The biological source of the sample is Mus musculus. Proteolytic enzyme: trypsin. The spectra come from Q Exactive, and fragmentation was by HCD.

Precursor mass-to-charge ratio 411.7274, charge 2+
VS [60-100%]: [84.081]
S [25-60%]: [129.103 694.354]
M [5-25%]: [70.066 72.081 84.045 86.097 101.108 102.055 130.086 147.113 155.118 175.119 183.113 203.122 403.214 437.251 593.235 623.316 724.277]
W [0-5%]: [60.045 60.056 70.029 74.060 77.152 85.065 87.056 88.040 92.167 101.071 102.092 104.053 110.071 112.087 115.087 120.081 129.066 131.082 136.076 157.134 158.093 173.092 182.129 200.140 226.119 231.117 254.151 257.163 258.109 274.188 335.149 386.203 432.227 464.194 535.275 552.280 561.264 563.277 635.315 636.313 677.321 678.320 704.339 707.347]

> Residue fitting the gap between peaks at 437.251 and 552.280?
The match is aspartate (D): gap 115.029, residue mass 115.027.

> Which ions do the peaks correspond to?
175.119 y1 +R, 274.188 y2 +V, 437.251 y3 +Y, 552.280 y4 +D, 623.316 y5 +A, 694.354 y6 +A, 200.140 b2 +KA, 386.203 b4 +AD, 158.093 y1-NH3, 257.163 y2-NH3, 677.321 y6-NH3, 182.129 b2-H2O, 183.113 b2-NH3, 254.151 b3-NH3, 101.108 a1, 403.214 p-NH3++, 258.109 int(AAD), 72.081 immonium V, 84.081 immonium K-NH3, 88.040 immonium D, 112.087 immonium R-NH3, 136.076 immonium Y

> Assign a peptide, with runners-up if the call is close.
KAADYVR, 0.99

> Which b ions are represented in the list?
b2 and b4.

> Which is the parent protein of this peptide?
Mitochondrial pyruvate carrier 1 (Mpc1, P63030), residues 8 to 14.